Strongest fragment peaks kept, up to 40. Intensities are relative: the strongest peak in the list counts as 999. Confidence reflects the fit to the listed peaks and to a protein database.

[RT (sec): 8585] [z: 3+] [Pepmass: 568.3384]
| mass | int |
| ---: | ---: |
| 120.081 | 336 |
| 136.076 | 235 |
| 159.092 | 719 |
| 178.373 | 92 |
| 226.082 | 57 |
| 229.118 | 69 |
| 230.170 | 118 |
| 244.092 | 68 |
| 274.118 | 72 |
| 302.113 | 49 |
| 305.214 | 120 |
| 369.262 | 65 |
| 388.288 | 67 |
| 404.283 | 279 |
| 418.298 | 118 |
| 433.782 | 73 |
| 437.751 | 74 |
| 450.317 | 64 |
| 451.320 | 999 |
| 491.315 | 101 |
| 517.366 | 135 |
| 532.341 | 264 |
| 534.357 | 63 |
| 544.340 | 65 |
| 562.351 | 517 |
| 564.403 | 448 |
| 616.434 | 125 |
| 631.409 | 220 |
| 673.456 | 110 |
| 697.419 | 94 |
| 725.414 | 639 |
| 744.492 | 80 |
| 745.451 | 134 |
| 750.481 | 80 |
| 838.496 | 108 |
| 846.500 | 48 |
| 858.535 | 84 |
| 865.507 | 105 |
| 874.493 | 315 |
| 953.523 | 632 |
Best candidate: [+304.2071]-VSAYIDWIK[+304.2071]
Confidence: 0.99
Modified residues: a TMTpro tag on the N-terminus and a TMTpro tag on K9
Elemental formula: C69[13C]14H129N13[15N]4O20
Theoretical neutral mass: 1701.9951 Da
Precursor error: -1.0 ppm
Explained intensity: 67%
Backbone bonds with an ion: 8 of 8
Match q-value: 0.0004
Order taken from the database: none
Explained peaks: 136.08 = imm(Y), 159.09 = imm(W), 229.12 = int(ID), 274.12 = int(DW-CO), 302.11 = int(DW), 305.21 = intact tag, 404.28 = b1, 451.32 = y1, 491.32 = b2, 534.36 = a3, 544.34 = b3-H2O, 562.35 = b3, 564.40 = y2, 697.42 = a4, 725.41 = b4, 750.48 = y3, 838.50 = b5, 865.51 = y4, 953.52 = b6

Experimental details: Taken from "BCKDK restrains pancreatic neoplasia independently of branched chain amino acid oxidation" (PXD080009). Derived from Mus musculus. Conditions of this sample: material: pancreas tissue; extract: phosphopeptide enrichment (Fe-NTA). The proteins were cleaved with trypsin. The spectra come from Orbitrap Fusion Lumos, and fragmentation was by HCD.